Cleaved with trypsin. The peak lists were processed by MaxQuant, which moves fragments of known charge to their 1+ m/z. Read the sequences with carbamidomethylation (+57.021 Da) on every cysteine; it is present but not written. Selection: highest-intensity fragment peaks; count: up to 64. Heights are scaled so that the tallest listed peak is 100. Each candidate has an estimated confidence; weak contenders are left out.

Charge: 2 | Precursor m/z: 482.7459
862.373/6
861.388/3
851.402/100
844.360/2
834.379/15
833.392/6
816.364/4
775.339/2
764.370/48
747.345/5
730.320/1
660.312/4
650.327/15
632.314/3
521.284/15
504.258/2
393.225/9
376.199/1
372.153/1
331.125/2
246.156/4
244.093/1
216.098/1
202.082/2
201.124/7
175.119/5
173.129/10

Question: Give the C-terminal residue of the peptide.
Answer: Arginine (R).

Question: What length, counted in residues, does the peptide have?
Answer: Number of residues: 8.

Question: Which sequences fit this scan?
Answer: ISNEQFAR
Confidence: 0.99

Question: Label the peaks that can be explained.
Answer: 851.402 (y7); 764.370 (y6); 521.284 (y4); 650.327 (y5); 834.379 (y7-NH3); 173.129 (a2); 393.225 (y3); 201.124 (b2); 833.392 (y7-H2O); 747.345 (y6-NH3); 175.119 (y1); 246.156 (y2); 632.314 (y5-H2O); 504.258 (y4-NH3); 331.125 (internal SNE); 202.082 (internal SN); 244.093 (internal NE); 372.153 (internal NEQ); 376.199 (y3-NH3); 216.098 (internal NE-CO)

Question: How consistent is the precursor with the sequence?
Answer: The expected m/z is 482.7460, making the error -0.2 ppm.